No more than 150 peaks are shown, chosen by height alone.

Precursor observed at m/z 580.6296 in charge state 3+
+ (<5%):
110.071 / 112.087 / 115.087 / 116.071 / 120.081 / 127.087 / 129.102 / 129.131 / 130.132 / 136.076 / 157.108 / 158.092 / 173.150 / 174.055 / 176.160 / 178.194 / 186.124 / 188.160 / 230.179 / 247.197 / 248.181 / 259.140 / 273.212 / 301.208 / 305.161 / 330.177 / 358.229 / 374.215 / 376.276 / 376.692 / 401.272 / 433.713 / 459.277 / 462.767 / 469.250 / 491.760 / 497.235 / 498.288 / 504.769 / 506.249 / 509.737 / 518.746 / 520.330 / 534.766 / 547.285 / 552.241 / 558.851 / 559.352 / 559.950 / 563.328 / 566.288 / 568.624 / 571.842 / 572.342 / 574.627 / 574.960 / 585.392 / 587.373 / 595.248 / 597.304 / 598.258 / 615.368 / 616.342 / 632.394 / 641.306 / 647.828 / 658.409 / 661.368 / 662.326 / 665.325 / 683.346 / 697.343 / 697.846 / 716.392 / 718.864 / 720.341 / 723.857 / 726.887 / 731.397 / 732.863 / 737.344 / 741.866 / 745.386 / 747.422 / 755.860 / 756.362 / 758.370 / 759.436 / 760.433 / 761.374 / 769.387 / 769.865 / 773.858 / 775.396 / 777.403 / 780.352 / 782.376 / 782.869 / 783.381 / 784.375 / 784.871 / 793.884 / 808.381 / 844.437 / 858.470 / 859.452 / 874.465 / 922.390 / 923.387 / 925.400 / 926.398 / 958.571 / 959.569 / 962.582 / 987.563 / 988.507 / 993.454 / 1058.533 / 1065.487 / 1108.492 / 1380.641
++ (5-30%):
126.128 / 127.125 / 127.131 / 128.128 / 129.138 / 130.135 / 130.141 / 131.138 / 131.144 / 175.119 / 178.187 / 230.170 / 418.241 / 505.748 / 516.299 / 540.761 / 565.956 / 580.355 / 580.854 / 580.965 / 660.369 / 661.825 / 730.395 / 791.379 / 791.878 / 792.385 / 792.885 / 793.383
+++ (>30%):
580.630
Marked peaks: 175.119 (y1), 418.241 (y4), 547.285 (y5), 660.369 (y6), 775.396 (y7), 874.465 (y8), 988.507 (y9), 641.306 (y12(2+)), 720.341 (y14(2+)), 301.208 (b1), 358.229 (b2), 459.277 (b3), 516.299 (b4), 615.368 (b5), 157.108 (y1-H2O), 158.092 (y1-NH3), 259.140 (y2-NH3), 330.177 (y3-NH3), 758.370 (y7-NH3), 1108.492 (y10-NH3), 498.288 (b4-H2O), 273.212 (a1), 587.373 (a5), 574.627 (parent-H2O(3+)), 580.630 (parent(3+)), 112.087 (immonium R-NH3), 230.170 (intact tag), 126.128 (reporter), 127.125 (reporter), 127.131 (reporter), 128.128 (reporter), 129.131 (reporter), 129.138 (reporter), 130.132 (reporter), 130.135 (reporter), 130.141 (reporter), 131.138 (reporter), 131.144 (reporter), 574.960 (parent-H2O(3+) iso1), 580.965 (parent(3+) iso1), 661.368 (y6 iso1)
Best hit: (tmt)-AGTGVDNVDLEAATR + a sodium ion in place of a proton (+21.982 Da) (site open)
Reliability: 90%
Other contenders: none
From protein: D-3-phosphoglycerate dehydrogenase (PHGDH, O43175)
Residues: 76-90

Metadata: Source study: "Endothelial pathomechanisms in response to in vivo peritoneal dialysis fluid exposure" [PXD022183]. Derived from Homo sapiens. Digest: trypsin. Precursors were fragmented using HCD; instrument: Q Exactive.